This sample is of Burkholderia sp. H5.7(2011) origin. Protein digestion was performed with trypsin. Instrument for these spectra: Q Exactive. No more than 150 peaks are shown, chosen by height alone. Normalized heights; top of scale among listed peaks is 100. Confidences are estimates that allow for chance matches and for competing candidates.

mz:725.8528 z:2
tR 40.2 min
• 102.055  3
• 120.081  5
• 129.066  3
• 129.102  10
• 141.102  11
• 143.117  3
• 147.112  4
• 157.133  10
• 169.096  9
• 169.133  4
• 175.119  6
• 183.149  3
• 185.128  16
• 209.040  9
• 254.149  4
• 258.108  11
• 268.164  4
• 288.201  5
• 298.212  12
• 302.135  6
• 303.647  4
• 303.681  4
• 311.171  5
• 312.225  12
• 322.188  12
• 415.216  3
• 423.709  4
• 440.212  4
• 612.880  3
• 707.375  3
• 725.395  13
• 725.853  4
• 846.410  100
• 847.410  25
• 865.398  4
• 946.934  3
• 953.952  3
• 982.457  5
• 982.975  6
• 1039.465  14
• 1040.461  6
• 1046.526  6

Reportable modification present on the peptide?
No.

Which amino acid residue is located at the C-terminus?
Arginine, i.e. R.

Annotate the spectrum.
ion	m/z
y1	175.119
y2	322.188
y7	846.410
y7^2	423.709
y9	1046.526
b2	129.066
b3	258.108
precursor^2	725.853
immonium E	102.055
immonium F	120.081
y7 iso1	847.410

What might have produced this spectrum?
{"AGEFSIPPNTDFR": "99%"}

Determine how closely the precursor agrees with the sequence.
Theoretical m/z 725.8517; mass error +1.5 ppm.

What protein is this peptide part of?
Calcium-mediated lectin domain-containing protein (JAO13_35565, A0A8I1DSE0, Burkholderia cepacia), residues 11 to 23; the same sequence is also encoded elsewhere (other genes: 6).

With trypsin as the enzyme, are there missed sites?
No missed cleavages.

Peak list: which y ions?
y1, y2, y7 and y9.